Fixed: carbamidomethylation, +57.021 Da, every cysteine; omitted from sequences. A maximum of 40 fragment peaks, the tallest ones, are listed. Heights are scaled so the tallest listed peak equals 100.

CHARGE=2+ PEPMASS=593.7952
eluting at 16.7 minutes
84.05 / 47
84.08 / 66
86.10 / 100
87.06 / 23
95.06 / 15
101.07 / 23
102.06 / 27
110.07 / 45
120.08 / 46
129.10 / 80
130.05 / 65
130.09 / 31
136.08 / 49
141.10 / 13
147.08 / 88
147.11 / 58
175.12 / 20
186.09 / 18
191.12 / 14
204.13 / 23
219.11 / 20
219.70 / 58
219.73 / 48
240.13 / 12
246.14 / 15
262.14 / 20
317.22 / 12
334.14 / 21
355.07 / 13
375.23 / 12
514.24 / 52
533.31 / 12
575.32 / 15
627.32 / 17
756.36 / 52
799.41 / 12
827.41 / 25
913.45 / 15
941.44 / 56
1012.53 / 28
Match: RQNDLEANVQ - 0.99
PTMs: none | Elemental formula: C47H79N17O19 | Precursor mass error: +1.7 ppm | Backbone bonds with an ion: 6 of 9 | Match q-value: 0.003 | Measured neutral mass: 1185.576 Da | Termini: one end was not made by the enzyme | Residues whose order the peaks leave open: R1-D4
Peak assignments:
86.10 imm. L/I
147.08 y1
130.05 y1-NH3
941.44 b8
756.36 b6
514.24 b4
84.05 imm. E-H2O
102.06 imm. E
827.41 b7
101.07 imm. Q
87.06 imm. N
627.32 b5
246.14 y2
913.45 a8
799.41 a7

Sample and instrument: Proteolysis was carried out with trypsin. Acquisition details: instrument Q Exactive HF, fragmentation HCD.